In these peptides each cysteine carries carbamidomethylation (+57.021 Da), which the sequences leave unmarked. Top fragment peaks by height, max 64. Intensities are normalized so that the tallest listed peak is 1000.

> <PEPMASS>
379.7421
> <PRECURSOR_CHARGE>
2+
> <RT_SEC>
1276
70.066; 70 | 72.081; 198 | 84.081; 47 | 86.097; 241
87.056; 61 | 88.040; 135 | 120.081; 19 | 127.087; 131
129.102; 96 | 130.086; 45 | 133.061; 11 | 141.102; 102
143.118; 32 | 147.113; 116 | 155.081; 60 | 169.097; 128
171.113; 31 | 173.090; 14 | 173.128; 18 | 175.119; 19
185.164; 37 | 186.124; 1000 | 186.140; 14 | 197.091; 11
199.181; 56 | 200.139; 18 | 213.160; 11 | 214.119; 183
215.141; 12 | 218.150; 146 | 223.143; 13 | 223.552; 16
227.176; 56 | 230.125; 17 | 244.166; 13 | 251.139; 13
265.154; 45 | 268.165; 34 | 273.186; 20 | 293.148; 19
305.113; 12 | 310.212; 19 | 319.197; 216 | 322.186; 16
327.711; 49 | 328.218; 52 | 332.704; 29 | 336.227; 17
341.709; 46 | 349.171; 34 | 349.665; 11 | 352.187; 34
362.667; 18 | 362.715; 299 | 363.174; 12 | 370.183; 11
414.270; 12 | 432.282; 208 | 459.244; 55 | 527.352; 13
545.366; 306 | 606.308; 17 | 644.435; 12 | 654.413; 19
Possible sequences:
  NVLLTAK, probability 95%
Molecular formula: C34H63N9O10
Theoretical neutral mass: 757.4698 Da
Precursor mass error: -0.2 ppm
Explained intensity: 66%
Residues the ladder does not order: none
Annotation: 72.081: imm. V; 84.081: imm. K-NH3; 86.097: imm. L/I; 87.056: a1; 129.102: y1-H2O; 130.086: y1-NH3; 147.113: y1; 155.081: TA-H2O internal; 173.090: TA internal; 185.164: VL-CO internal; 186.124: a2; 197.091: b2-NH3; 199.181: LL-CO internal; 200.139: y2-H2O; 213.160: VL internal; 214.119: b2; 215.141: LT internal; 218.150: y2; 227.176: LL internal; 273.186: y5(2+); 319.197: y3; 414.270: y4-H2O; 432.282: y4; 527.352: y5-H2O; 545.366: y5; 644.435: y6

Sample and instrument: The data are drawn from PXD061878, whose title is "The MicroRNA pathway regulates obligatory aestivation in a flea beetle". Sample source (organism): Psylliodes chrysocephalus. The sample: material: whole body, adult females (pool of 4). Proteins were cut into peptides with trypsin. These are HCD spectra acquired on Q Exactive.